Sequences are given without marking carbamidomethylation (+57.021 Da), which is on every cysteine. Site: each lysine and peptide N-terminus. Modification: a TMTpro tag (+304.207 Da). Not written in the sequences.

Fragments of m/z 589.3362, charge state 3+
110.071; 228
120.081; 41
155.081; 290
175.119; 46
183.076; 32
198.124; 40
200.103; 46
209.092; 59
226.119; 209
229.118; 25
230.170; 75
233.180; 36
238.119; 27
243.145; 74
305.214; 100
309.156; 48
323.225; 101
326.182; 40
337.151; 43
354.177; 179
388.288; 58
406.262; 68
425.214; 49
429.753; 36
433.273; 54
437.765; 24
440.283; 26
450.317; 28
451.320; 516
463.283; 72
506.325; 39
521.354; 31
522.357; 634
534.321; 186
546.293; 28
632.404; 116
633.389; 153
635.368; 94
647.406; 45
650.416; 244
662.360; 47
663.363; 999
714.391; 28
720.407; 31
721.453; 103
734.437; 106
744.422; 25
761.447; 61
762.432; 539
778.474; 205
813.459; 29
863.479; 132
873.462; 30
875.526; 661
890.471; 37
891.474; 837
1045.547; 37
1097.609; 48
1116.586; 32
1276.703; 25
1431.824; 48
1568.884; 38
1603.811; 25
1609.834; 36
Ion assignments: {"y1 +K": 451.320, "y2 +A": 522.357, "y3 +Q": 650.416, "y4 +A": 721.453, "y5 +G": 778.474, "y6 +P": 875.526, "b1 +T": 406.262, "b2 +G": 463.283, "b3 +A": 534.321, "b4 +E": 663.363, "b5 +V": 762.432, "b6 +E": 891.474, "b8 +PG": 1045.547, "b9 +A": 1116.586, "y3-H2O": 632.404, "y3-NH3": 633.389, "y5-NH3": 761.447, "y6-NH3++": 429.753, "b5-H2O": 744.422, "b6-H2O": 873.462, "a3": 506.325, "a4": 635.368, "a5": 734.437, "a6": 863.479, "int. PG": 155.081, "int. AQ": 200.103, "int. PGA": 226.119, "int. EV": 229.118, "int. PGAQ": 354.177, "int. PGAQA": 425.214, "cleaved tag": 305.214}
Assignment: TGAEVEPGAQAK, probability 99%
Modified residues: only the fixed ones; Chemical formula: C64[13C]14H130N16[15N]4O25; Mass error: +0.0 ppm; Explained intensity: 81%; Protein match: G-protein coupled receptor-associated sorting protein 1 (Gprasp1, Q920R4); Residues: 2-13; Organism: Rattus norvegicus; Observed mass: 1764.987 Da

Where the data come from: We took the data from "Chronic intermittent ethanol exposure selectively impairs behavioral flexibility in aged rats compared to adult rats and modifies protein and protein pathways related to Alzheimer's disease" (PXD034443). organism=Rattus norvegicus. Cleaved with trypsin. Tandem mass spectra were obtained on Q Exactive HF.